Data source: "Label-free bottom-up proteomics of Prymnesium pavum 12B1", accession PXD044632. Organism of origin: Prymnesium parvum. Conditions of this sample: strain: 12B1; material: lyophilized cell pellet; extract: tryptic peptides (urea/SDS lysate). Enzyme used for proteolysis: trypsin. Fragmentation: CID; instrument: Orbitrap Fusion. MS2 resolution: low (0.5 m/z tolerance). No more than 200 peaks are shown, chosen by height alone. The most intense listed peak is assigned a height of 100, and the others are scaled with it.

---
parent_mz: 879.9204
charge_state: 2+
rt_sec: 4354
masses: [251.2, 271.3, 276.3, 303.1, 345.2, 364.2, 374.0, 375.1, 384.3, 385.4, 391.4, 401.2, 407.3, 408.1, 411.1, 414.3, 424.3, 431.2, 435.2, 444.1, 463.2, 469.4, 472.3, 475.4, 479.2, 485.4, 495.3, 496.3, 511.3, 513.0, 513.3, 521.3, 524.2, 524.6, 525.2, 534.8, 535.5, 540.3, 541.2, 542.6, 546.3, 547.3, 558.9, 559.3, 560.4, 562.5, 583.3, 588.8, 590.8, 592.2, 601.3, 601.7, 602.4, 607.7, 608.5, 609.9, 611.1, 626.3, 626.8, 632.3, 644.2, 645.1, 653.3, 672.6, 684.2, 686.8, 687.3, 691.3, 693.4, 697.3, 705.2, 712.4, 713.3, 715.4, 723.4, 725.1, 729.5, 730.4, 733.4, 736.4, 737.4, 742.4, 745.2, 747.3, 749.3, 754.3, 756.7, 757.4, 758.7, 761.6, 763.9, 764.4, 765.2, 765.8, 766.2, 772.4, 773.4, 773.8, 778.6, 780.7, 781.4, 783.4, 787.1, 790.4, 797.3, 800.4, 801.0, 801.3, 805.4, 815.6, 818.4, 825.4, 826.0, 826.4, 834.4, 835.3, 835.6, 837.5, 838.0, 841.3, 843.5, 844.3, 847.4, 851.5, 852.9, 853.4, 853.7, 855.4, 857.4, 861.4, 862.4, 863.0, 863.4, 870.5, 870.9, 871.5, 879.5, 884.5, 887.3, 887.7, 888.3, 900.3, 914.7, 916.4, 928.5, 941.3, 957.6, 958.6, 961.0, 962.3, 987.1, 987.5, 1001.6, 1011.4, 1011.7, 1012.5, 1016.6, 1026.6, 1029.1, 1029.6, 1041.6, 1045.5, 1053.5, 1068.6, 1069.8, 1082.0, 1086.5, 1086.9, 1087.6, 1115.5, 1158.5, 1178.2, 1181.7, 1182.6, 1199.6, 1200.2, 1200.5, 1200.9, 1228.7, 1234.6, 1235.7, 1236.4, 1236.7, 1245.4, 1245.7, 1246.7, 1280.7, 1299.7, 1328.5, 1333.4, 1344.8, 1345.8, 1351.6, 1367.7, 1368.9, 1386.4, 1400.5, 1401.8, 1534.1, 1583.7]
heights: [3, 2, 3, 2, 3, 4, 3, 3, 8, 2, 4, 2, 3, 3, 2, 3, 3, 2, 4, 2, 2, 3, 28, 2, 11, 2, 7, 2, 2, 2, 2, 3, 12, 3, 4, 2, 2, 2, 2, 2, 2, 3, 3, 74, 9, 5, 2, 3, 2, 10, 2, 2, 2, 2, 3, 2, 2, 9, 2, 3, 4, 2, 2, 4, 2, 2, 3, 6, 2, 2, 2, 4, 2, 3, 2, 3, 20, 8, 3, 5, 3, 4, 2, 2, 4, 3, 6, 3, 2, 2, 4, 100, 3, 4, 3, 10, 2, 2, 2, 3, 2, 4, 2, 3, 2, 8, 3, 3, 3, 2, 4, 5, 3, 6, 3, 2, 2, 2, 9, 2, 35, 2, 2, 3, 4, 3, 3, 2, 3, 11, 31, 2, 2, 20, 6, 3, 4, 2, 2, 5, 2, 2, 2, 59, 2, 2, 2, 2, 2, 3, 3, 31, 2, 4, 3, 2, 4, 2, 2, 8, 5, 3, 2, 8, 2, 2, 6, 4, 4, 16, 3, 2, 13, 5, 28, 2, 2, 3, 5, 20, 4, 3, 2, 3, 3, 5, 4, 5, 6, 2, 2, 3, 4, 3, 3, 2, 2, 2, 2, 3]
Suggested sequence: DLQSSLQAPQEMQQR - almost certain, 98%
Mods: none
Calculated mass: 1757.8366 Da
Mass error: -5.9 ppm
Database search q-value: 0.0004
Protein: Inositol 1,4,5-trisphosphate receptor (AB1Y20_010572, A0AB34IS99)
Protein positions: 2708-2722
Species: Prymnesium parvum
Measured neutral mass: 1757.826 Da
Residues the ladder does not order: D1-S5, P9-Q10, E11-M12, Q13-R15
Peaks accounted for: 431.2: y3, 513.3: b5-H2O, 626.3: b6-H2O, 691.3: y5, 772.4: b7, 773.4: b7 M+1, 825.4: b8-H2O, 843.5: b8, 844.3: b8 M+1, 916.4: y7, 987.5: y8, 1068.6: b10, 1115.5: y9, 1228.7: y10